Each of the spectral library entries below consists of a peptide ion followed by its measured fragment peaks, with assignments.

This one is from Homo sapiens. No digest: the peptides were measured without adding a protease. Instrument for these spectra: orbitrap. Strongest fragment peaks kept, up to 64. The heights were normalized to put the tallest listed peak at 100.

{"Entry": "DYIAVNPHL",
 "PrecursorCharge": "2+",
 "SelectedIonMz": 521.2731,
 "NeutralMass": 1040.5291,
 "mz": [72.080,74.061,84.045,84.081,86.097,87.056,88.040,101.071,102.055,110.071,120.081,129.102,136.076,157.134,166.086,167.056,182.081,185.128,191.082,199.181,201.122,206.081,207.125,218.298,219.134,229.119,233.092,235.119,237.086,249.160,251.103,251.150,253.128,261.089,269.160,277.154,279.098,283.102,285.158,296.124,299.062,329.101,331.111,346.974,348.202,366.212,392.179,463.223,480.257,519.267,535.302,579.322,590.302,601.110,632.349,634.366,649.304,650.361,663.356,726.450,760.344,763.441,776.439,897.808],
 "rel": [11,3,5,4,75,3,1,2,2,5,10,7,36,4,2,3,19,6,2,1,2,1,2,6,2,2,4,16,2,8,100,3,2,2,28,2,51,3,2,2,8,13,4,1,4,58,12,4,5,4,1,19,2,7,3,10,2,51,2,2,2,17,2,1],
 "annotation": ["V immonium","","","","L/I immonium","N immonium","a1","","","H immonium","","","Y immonium","int. IA-CO","","","","int. IA","","","","","int. PH-CO","","","","","int. PH","","int. YI-CO","a2","y2-H2O","","b2-H2O","y2","int. YI","b2","","","","","","","","y3-H2O","y3","b3","b4","y4","","","y5","","","","","","y6","","","","y7","",""]}
Estimated confidence: firm, 99%

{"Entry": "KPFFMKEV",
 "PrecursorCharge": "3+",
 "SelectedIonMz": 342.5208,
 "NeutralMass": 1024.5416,
 "mz": [72.081,74.061,84.045,84.081,86.097,103.055,107.049,118.087,120.081,122.081,125.071,129.102,136.075,165.055,182.081,183.113,187.926,203.119,203.938,205.935,207.099,209.129,215.122,217.082,217.133,226.155,229.118,240.134,245.128,260.143,267.150,276.156,279.990,286.142,297.168,310.191,314.193,323.996,325.162,328.201,338.186,339.201,339.991,355.212,356.195,360.030,369.177,371.177,373.223,375.224,389.185,389.219,392.196,411.664,503.271,506.264,520.291,536.258,559.308,566.424,578.217,651.334,762.366,1025.551],
 "rel": [21,16,8,27,8,2,3,2,100,11,2,43,16,2,3,1,2,3,3,7,15,19,2,1,2,29,5,6,5,12,6,2,2,2,2,2,13,14,3,4,6,2,2,17,6,9,2,4,25,14,9,4,4,2,2,7,11,3,2,2,1,3,2,8],
 "annotation": ["V immonium","","E-H2O immonium","K-NH3 immonium","","","","y1","F immonium","","","","","","","","","","","","","b2-NH3","","","int. PF-CO","b2","y2-H2O","","int. PF","int. MK","","","","","","","","","","","","","","b3-H2O","b3-NH3","","","int. MKE-H2O","b3","y3","int. MKE","","int. PFF","","b4-NH3","y4","b4","int. FMKE","","","","b5","","prec"]}
Estimated confidence: firm, 99%

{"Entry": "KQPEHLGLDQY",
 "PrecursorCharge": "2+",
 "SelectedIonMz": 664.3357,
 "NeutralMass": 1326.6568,
 "mz": [142.972,182.081,196.144,197.128,205.097,212.055,214.155,218.826,222.124,223.107,239.150,240.134,244.093,257.160,292.129,293.111,310.138,348.070,364.160,387.203,395.712,408.138,408.191,414.197,438.256,439.101,452.253,477.244,501.247,534.266,536.278,565.287,577.287,595.299,620.315,647.346,655.291,655.806,708.350,733.399,762.376,779.395,790.411,842.374,845.407,846.424,873.417,890.431,903.501,1001.488,1016.501,1018.527,1035.557,1041.556,1053.505,1054.480,1055.502,1059.575,1071.509,1086.440,1146.598,1147.584,1182.543,1206.635],
 "rel": [2,6,3,2,6,2,2,3,10,2,24,20,9,11,10,9,3,18,5,2,6,4,2,2,2,15,2,7,2,6,3,4,3,2,7,11,7,8,5,8,28,3,3,2,11,2,3,21,9,4,2,42,15,17,3,7,2,20,95,7,21,2,11,100],
 "annotation": ["","y1","","","","","","","","","b2-H2O","b2-NH3","int. DQ","b2","y2-H2O","y2-NH3","y2","","int. PEH","b7-NH3^2+","b7^2+","y3-NH3","","int. GLDQ","","","b8^2+","int. PEHL","b9-NH3^2+","int. PEHLG","","b10-NH3^2+","","","b5","int. PEHLGL","","","y6","b6","","","b7","","y7","","","","b8","b9-NH3","","b9","","","y9-H2O","y9-NH3","","","y9","","b10","","y10-NH3",""]}
Estimated confidence: firm, 99%

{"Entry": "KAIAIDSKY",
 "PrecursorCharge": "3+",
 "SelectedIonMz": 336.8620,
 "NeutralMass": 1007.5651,
 "mz": [70.066,72.081,84.081,86.097,101.108,110.072,120.081,129.102,136.076,147.113,155.118,157.134,172.144,175.071,182.081,182.129,183.113,185.128,196.108,197.165,198.123,200.140,203.102,216.134,226.118,234.144,243.182,254.151,256.165,267.144,271.176,280.166,285.228,293.150,295.140,295.213,296.197,310.176,313.151,313.223,319.137,331.161,339.238,349.172,356.265,366.251,367.235,384.260,397.208,494.223,497.343,512.234,532.435,625.315,1008.559],
 "rel": [3,2,47,100,3,1,5,71,5,1,12,3,2,8,1,3,2,2,2,2,4,3,1,12,7,1,2,1,2,2,10,1,1,2,3,6,2,11,8,11,1,3,2,1,8,5,4,70,11,4,2,21,1,1,8],
 "annotation": ["","","K-NH3 immonium","L/I immonium","a1","","","","Y immonium","","","int. AI-CO","a2","","y1","b2-H2O","b2-NH3","int. AI","","","int. SK-H2O","b2","","int. SK","","","","","int. AIA","","","","a3","y2-NH3","","b3-H2O","b3-NH3","y2","int. DSK-H2O","b3","","int. DSK","","","a4","b4-H2O","b4-NH3","b4","y3","y4-H2O","b5","y4","","y5",""]}
Estimated confidence: firm, 99%